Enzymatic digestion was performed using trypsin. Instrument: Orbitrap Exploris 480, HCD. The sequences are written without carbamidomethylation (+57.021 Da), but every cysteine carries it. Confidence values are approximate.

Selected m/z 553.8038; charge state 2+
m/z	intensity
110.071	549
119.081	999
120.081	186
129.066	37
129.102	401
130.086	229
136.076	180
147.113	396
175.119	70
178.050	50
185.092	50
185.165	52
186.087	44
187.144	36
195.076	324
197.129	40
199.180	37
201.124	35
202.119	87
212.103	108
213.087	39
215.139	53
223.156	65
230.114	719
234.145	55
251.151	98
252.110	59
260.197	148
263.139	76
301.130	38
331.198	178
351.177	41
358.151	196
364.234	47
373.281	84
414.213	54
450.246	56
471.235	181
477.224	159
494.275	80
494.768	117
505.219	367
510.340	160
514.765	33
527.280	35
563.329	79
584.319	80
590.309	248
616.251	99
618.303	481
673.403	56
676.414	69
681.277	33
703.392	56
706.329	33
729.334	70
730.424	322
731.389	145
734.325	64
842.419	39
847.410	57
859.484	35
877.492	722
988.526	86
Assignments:
  877.492 y7
  230.114 b2
  110.071 imm H
  129.102 y1-H2O
  147.113 y1
  505.219 int. FGYH
  730.424 y6
  130.086 y1-NH3
  358.151 int. GYH
  120.081 imm F
  471.235 int. GYHI
  136.076 imm Y
  510.340 y4
  260.197 y2
  494.768 y8-NH3²⁺
  212.103 b2-H2O
  251.151 int. HI
  202.119 a2
  988.526 y8-NH3
  373.281 y3
  223.156 int. HI-CO
  734.325 b6
  847.410 b7
  673.403 y5
  414.213 int. YHI
  364.234 int. HII
  213.087 b2-NH3
  301.130 int. YH
  706.329 a6
Candidate sequences:
* TQFGYHIIK 99%
Modified residues: none | Formula: C53H79N13O13 | Explained intensity: 59% | Bond coverage: 7 of 8 | Measured neutral mass: 1105.593 Da